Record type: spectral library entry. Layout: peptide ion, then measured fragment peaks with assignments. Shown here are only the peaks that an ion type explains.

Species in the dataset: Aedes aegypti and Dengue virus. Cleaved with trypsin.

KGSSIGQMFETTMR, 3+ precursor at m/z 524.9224
120.0806 [100](F immonium)  158.0916 [9](y(1)-NH3)  175.1185 [32](y(1))
289.1325 [11](y(2)-NH3)  407.2065 [14](y(3))  473.2734 [11](b(5))
508.2552 [47](y(4))  530.2951 [10](b(6))  619.2823 [15](y(5)-H2O)
637.2946 [58](y(5))  641.3207 [11](b(7)-NH3)  658.3501 [49](b(7))
784.3627 [47](y(6))  789.3888 [20](b(8))  915.3995 [14](y(7))
How sure: high

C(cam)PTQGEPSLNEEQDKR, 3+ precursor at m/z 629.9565
133.0432 [19](a(1))  157.0969 [13](int. PS-CO)  167.0814 [21](int. PS-H2O)
175.1191 [36](y(1))  185.0918 [14](int. PS)  187.0708 [6](int. GE)
212.1023 [6](int. TQ-H2O)  230.0940 [9](a(2))  230.1153 [13](int. TQ)
244.0929 [10](int. NE)  258.0904 [13](b(2))  287.1343 [8](int. TQG)
303.2139 [100](y(2))  315.1298 [7](int. QGE)  329.1693 [8](y(5)-H2O^2+)
341.1289 [10](b(3)-H2O)  359.1375 [26](b(3))  412.2185 [8](int. PSLN)
416.1764 [6](int. TQGE)  418.2395 [11](y(3))  459.7170 [8](y(7)^2+)
469.1839 [9](b(4)-H2O)  470.1725 [6](b(4)-NH3)  487.1956 [13](b(4))
513.2306 [9](int. PTQGE)  516.2568 [6](y(8)^2+)  527.1901 [10](b(5)-NH3)
541.2619 [6](int. PSLNE)  544.2165 [10](b(5))  546.3000 [24](y(4))
599.7886 [9](y(10)-NH3^2+)  608.3019 [44](y(10)^2+)  645.2652 [7](a(6))
655.2468 [14](b(6)-H2O)  656.2391 [13](b(6)-NH3)  657.3306 [7](y(5)-H2O)
658.3210 [5](y(5)-NH3)  673.2598 [58](b(6))  675.3450 [36](y(5))
701.3363 [14](y(12)^2+)  756.8516 [9](y(13)-NH3^2+)  786.3738 [8](y(6)-H2O)
804.3842 [38](y(6))  839.3351 [28](b(8)-H2O)  857.3455 [23](b(8))
901.3995 [30](y(7)-NH3)  918.4276 [71](y(7))  970.4305 [9](b(9))
1014.4871 [5](y(8)-NH3)  1031.5105 [17](y(8))  1101.5182 [5](y(9)-NH3)
1118.5514 [14](y(9))  1215.5925 [31](y(10))  1401.6687 [6](y(12))
How sure: fairly high

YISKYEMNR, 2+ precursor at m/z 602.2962
84.0448 [5](E-H2O immonium)  84.0811 [20](K-NH3 immonium)  86.0968 [47](L/I immonium)
102.0550 [2](E immonium)  112.0870 [4](R-NH3 immonium)  136.0754 [82](Y immonium)
173.1280 [2](int. IS-CO)  175.1185 [22](y(1))  198.1234 [5](int. SK-H2O)
201.1223 [4](int. IS)  216.1335 [28](int. SK)  249.1590 [84](a(2))
272.1339 [5](y(2)-NH3)  277.1541 [11](b(2))  289.1604 [2](y(2))
361.1869 [2](int. SKY-H2O)  364.1875 [2](b(3))  379.1965 [2](int. SKY)
403.1715 [2](y(3)-NH3)  412.1904 [2](y(6)-NH3^2+)  420.2018 [12](y(3))
464.2201 [13](y(7)^2+)  508.2370 [2](int. SKYE)  520.7620 [2](y(8)^2+)
549.2431 [22](y(4))  695.2823 [4](y(5)-NH3)  712.3062 [76](y(5))
840.3973 [16](y(6))  910.4072 [8](y(7)-NH3)  927.4325 [100](y(7))
1040.5103 [4](y(8))
How sure: high